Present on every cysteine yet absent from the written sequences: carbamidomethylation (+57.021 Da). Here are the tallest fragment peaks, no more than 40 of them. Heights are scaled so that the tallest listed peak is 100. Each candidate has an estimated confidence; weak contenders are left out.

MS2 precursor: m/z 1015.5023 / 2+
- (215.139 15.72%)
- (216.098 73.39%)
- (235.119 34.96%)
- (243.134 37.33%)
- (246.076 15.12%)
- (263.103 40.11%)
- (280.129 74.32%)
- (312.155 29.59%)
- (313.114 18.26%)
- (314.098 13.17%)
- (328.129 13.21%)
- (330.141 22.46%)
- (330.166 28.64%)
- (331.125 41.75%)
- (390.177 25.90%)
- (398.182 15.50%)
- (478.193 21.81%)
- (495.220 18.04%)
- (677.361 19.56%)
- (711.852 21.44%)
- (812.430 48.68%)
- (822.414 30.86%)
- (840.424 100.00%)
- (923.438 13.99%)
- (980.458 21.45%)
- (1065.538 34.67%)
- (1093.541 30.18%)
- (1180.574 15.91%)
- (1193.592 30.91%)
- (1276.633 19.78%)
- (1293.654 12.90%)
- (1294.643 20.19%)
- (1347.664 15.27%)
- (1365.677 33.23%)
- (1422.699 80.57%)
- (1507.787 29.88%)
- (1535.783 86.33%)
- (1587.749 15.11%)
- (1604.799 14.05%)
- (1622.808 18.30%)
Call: IESLPHYPQQTAGISQNF - 99%
Mods: none
Explained intensity: 84%
Bonds covered: 13 of 17
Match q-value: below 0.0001
From protein: Uncharacterized protein (CTHT_0002420, G0RZB9)
Protein positions: 386-403
Observed mass: 2028.990 Da
Matched peaks:
m/z 215.139: a2
m/z 216.098: int(SQ)
m/z 235.119: int(PH)
m/z 243.134: b2
m/z 263.103: y2-NH3
m/z 280.129: y2
m/z 312.155: b3-H2O
m/z 330.141: int(SQN)
m/z 330.166: b3
m/z 390.177: y3-H2O
m/z 398.182: int(PHY)
m/z 478.193: y4-NH3
m/z 495.220: y4
m/z 677.361: b6
m/z 711.852: b13++
m/z 812.430: a7
m/z 822.414: b7-H2O
m/z 840.424: b7
m/z 1065.538: b9
m/z 1193.592: b10
m/z 1276.633: b11-H2O
m/z 1294.643: b11
m/z 1347.664: b12-H2O
m/z 1365.677: b12
m/z 1422.699: b13
m/z 1507.787: a14
m/z 1535.783: b14
m/z 1587.749: y14
m/z 1604.799: b15-H2O
m/z 1622.808: b15

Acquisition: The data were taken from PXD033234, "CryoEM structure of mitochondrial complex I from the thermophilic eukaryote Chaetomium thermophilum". Derived from Thermochaetoides thermophila. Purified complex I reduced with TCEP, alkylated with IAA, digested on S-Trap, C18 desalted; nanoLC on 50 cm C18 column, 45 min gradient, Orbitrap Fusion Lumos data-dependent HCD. Recorded for this sample: material: purified mitochondrial complex I. Peptides were produced with trypsin as the protease. Peptides were fragmented with HCD and the spectra were recorded on Orbitrap Fusion Lumos.